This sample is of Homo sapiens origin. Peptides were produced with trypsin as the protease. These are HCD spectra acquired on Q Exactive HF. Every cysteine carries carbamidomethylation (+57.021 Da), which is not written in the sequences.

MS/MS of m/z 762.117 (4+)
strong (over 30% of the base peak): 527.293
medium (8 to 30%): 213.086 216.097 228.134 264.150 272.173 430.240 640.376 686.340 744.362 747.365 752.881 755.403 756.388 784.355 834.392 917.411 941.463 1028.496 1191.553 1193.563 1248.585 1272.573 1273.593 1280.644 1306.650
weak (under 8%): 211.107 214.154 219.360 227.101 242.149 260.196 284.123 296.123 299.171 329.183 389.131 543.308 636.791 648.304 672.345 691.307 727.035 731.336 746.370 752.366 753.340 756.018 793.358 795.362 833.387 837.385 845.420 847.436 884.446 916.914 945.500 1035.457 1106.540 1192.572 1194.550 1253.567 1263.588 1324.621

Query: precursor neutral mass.
3044.439 Da; that is (m/z − 1.00728) times 4.

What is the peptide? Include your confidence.
VQAENDFGKGPEPESVIGYSGEDLPSAPR (99%)

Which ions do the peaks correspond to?
211.107 b2-NH3, 227.101 int. PE, 228.134 b2, 264.150 y5 2+, 272.173 y2, 284.123 int. GPE, 299.171 b3, 389.131 int. SGED, 430.240 y4, 527.293 y5, 636.791 b12 2+, 640.376 y6, 755.403 y7, 784.355 b15-H2O 2+, 793.358 b15 2+, 884.446 y8, 941.463 y9, 1028.496 y10, 1191.553 y11, 1248.585 y12, 1272.573 b12